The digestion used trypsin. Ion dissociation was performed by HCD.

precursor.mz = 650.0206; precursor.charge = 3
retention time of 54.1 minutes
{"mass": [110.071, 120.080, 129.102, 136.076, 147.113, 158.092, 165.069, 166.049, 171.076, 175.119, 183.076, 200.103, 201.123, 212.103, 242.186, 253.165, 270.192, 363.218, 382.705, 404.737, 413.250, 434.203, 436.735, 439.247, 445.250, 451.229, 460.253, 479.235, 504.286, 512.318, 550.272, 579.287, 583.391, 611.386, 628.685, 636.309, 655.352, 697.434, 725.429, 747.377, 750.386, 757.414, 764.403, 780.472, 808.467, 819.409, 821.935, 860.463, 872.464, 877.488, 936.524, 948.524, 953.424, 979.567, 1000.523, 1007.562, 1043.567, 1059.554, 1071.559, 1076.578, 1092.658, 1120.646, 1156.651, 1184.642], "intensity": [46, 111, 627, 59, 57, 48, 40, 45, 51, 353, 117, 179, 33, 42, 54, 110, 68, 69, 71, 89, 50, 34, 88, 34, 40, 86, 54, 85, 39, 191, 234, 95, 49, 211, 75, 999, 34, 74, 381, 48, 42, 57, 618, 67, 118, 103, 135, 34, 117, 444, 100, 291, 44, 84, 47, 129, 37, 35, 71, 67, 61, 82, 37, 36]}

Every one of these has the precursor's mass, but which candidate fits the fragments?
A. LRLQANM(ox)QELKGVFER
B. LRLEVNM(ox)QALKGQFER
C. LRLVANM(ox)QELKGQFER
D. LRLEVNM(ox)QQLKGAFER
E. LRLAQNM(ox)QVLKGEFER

Final answer: B, LRLEVNM(ox)QALKGQFER. Matched b and y ions by option: 3 for A, 20 for B, 11 for C, 13 for D and 3 for E.

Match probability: 99%
Assignments: Imm-F 120.080 | y1-NH3 158.092 | y1 175.119 | int(QA) 200.103 | int(LK) 242.186 | b2-NH3 253.165 | b2 270.192 | b6^2 363.218 | y6^2 382.705 | y3-NH3 434.203 | b7^2 436.735 | y7^2 439.247 | y3 451.229 | b4 512.318 | y4 579.287 | a5 583.391 | b5 611.386 | p-CH4SO^3 628.685 | y5 636.309 | a6 697.434 | b6 725.429 | y6-NH3 747.377 | y6 764.403 | b7-CH4SO 808.467 | y7-NH3 860.463 | b7 872.464 | y7 877.488 | b8-CH4SO 936.524 | y8 948.524 | b8 1000.523 | b9-CH4SO 1007.562 | a9 1043.567 | y9-NH3 1059.554 | b9 1071.559 | y9 1076.578 | b10-CH4SO 1120.646 | a10 1156.651 | b10 1184.642